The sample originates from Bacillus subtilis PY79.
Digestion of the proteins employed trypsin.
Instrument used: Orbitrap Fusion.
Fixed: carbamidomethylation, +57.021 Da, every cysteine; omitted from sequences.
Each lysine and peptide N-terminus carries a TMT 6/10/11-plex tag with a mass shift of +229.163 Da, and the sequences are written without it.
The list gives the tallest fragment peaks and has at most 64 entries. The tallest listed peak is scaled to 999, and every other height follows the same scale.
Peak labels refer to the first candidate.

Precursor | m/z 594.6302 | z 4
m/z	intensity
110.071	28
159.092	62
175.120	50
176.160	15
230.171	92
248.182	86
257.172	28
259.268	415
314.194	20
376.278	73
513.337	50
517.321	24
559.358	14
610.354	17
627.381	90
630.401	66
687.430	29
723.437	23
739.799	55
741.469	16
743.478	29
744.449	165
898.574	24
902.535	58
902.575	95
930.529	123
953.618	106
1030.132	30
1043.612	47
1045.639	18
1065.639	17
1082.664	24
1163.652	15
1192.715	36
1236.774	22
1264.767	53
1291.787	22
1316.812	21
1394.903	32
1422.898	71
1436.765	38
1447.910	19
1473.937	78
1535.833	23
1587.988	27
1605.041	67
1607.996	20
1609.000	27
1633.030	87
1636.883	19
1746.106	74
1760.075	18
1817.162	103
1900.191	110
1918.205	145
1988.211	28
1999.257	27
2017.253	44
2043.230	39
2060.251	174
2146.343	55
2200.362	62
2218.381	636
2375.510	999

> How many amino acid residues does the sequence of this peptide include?
15 residues in total.

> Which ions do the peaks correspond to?
y1 (175.120), cleaved tag (230.171), y5 (559.358), y6 (630.401), y7 (743.478), b4 (902.575), y9 (953.618), b5 (1065.639), a6 (1394.903), b6 (1422.898), y11 (1473.937), a8 (1605.041), b8 (1633.030), b9 (1746.106), b10 (1817.162), b11-H2O (1900.191), b11 (1918.205), b12-H2O (1999.257), precursor (2375.510)

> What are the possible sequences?
SIKDYKPILATVIAR
Certainty: firm, 99%

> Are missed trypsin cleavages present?
The number of missed sites is 1: after K3.

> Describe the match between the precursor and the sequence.
That is an error of -0.1 ppm, since the calculated m/z is 594.6303.

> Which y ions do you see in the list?
y1, y5, y6, y7, y9 and y11.